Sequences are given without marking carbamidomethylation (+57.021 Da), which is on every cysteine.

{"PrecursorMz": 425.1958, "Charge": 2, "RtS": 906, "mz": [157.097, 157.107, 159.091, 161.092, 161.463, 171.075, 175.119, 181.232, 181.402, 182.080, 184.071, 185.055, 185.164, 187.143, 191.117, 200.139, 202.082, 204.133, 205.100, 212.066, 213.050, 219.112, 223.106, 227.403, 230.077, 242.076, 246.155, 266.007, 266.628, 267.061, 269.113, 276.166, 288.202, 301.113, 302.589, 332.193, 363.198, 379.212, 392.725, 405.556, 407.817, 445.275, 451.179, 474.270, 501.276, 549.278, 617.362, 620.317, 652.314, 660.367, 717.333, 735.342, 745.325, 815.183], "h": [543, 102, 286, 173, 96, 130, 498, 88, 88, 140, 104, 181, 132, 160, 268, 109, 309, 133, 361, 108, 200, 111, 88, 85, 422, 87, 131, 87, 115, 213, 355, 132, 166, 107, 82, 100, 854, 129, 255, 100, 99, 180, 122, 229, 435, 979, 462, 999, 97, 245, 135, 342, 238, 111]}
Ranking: {"NDAWSTR": "99%"}
Chemical formula: C35H52N12O13
Share of listed intensity explained: 45%
Bond coverage: 6 of 6
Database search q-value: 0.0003
Measured neutral mass: 848.377 Da
Residues the ladder does not order: none
Labelled peaks:
175.119 y1
276.166 y2
363.198 y3
549.278 y4
620.317 y5
735.342 y6
230.077 b2
301.113 b3
157.107 y1-H2O
266.628 y4-NH3++
717.333 y6-H2O
212.066 b2-H2O
213.050 b2-NH3
202.082 a2
159.091 imm W

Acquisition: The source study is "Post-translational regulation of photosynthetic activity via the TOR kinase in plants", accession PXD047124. Sample organism: Nicotiana benthamiana. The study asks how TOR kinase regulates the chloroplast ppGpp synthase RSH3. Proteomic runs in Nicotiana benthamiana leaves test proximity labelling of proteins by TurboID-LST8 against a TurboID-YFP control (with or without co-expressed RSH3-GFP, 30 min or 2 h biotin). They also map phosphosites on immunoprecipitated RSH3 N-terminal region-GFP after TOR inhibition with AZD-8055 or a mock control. Sample conditions: material: leaf; treatment: biotin labelling; time: 30 min; extract: streptavidin enrichment of biotinylated proteins. Proteins were digested with trypsin. Which instrument and fragmentation? Q Exactive and HCD.